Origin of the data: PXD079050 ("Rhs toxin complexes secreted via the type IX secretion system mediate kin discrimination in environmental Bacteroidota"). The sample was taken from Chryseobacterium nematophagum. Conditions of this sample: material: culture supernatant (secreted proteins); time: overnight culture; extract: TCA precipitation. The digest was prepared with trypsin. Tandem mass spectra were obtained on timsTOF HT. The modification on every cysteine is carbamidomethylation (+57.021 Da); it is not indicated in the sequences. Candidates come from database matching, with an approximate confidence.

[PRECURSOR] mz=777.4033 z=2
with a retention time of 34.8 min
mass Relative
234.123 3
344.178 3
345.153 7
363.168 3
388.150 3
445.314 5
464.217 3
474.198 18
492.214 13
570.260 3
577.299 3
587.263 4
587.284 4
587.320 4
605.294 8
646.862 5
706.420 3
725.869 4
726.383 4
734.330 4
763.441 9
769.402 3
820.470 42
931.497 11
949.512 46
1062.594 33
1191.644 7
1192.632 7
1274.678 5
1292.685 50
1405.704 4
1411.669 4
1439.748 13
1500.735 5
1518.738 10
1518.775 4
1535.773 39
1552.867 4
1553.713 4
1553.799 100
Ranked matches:
- NFTEIEGGFNGIKK, almost certain
Modifications: none
Matched intensity: 78%
Cleavages seen: 9 of 13
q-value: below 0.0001
Measured neutral mass: 1552.792 Da
Residues whose order the peaks leave open: F9-N10, G11-K14
Labelled peaks: 1553.799 parent, 1292.685 y12, 949.512 y9, 820.470 y8, 1062.594 y10, 474.198 b4-18, 1439.748 y13, 492.214 b4, 931.497 y9-18, 763.441 y7, 605.294 b5, 1191.644 y11, 345.153 b3-18, 445.314 y4, 1274.678 y12-18, 587.284 b5-18, 587.320 y11-18(2+), 734.330 b6, 464.217 a4, 363.168 b3, 577.299 a5, 706.420 y6, 234.123 a2